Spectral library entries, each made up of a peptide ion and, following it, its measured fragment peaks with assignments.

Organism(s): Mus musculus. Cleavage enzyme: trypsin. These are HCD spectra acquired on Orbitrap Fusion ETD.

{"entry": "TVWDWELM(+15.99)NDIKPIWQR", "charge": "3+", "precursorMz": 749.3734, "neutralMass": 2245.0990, "mz": [120.081,129.102,130.065,136.076,143.118,159.092,171.113,173.129,173.571,175.119,201.124,228.135,237.124,299.172,302.114,489.258,657.405,658.843,683.381,699.395,715.391,732.350,779.907,780.406,827.489,841.449,872.944,873.445,884.533,930.456,940.572,955.569,958.484,974.509,1023.498,1068.651,1139.688,1169.634,1201.603,1253.682], "intensity": [29.1,22.7,13.1,16.2,12.6,69.5,11.7,100.0,23.4,22.6,34.0,19.3,21.6,13.5,19.7,12.4,14.9,10.7,14.3,93.4,15.2,11.5,13.2,16.4,29.5,13.5,14.8,20.0,21.7,13.0,21.3,39.6,23.4,10.7,15.1,24.7,15.4,20.7,14.0,13.2], "annotation": ["","","","","","immonium W","","a_2+","","y_1+","b_2+","","","","internal WD","y_3+","","y_10++","y_11-CH4SO++","y_5+","y_11++","","y_12++","y_12++ 13C","y_6+","","y_13++","y_13++ 13C","","y_14++","y_7+","","","","y_15++","","","y_9+","",""]}
Confidence: 99%

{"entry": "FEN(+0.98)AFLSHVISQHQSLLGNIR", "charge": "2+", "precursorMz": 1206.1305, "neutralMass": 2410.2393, "mz": [120.081,173.574,175.119,459.272,572.357,772.476,801.452,801.958,844.976,845.473,900.535,901.525,902.506,929.438,947.447,975.052,975.551,1010.569,1011.073,1037.599,1046.515,1059.569,1068.087,1068.589,1126.593,1158.598,1159.598,1165.659,1188.619,1197.136,1197.634,1252.693,1365.781,1464.854,1465.855,1601.920,1602.909,1688.951,1689.952,1803.004], "intensity": [14.9,73.0,28.2,27.1,16.8,29.3,16.4,20.8,26.8,31.1,33.7,28.3,14.7,16.8,28.5,15.7,23.2,45.0,79.8,43.4,43.0,16.1,46.0,69.8,18.3,15.4,35.2,23.2,35.8,28.5,74.4,100.0,92.7,43.7,50.2,27.4,29.3,31.7,46.5,14.1], "annotation": ["immonium F","","y_1+","y_4+","y_5+","y_7+","y_14++","y_14++ 13C","y_15++","y_15++ 13C","y_8+","y_16++","","b_8-H2O+","b_8+","y_17++","y_17++ 13C","y_18++","y_18++ 13C","y_9+","b_9+","y_19-NH3++","y_19++","y_19++ 13C","","","b_10+","y_10+","","precursor-H2O++","precursor-NH3++","y_11+","y_12+","y_13+","y_13+ 13C","y_14+","","y_15+","y_15+ 13C",""]}
Confidence: 98%